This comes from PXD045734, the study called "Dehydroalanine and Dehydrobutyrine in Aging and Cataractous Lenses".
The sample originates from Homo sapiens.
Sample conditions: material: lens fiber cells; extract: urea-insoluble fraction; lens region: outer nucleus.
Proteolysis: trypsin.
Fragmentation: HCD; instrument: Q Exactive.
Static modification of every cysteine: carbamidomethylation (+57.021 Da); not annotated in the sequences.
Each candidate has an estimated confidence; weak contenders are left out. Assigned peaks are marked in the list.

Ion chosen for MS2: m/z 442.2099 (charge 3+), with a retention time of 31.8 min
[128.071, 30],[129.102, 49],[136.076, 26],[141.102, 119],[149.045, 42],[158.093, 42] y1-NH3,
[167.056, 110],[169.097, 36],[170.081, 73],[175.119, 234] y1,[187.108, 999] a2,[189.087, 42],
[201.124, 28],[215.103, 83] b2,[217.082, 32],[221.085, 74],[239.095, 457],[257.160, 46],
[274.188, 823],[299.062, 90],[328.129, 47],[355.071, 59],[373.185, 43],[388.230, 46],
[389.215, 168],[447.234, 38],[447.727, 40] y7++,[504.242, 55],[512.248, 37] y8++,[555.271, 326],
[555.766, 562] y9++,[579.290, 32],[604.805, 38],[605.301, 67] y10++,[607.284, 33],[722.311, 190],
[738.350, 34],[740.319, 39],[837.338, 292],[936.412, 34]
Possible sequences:
1. N[+0.9840]VSQ[+0.9840]KDAEFER: 65%
2. NVSQ[+0.9840]KDAEFER picked at isotope +1: 15%
3. N[+0.9840]VSQKDAEFER picked at isotope +1: 10%
The extra dalton could be deamidation or an isotope peak.
From protein: SID1 transmembrane family member 2 (SIDT2, Q8NBJ9)
Protein positions: 27-37
Species: Homo sapiens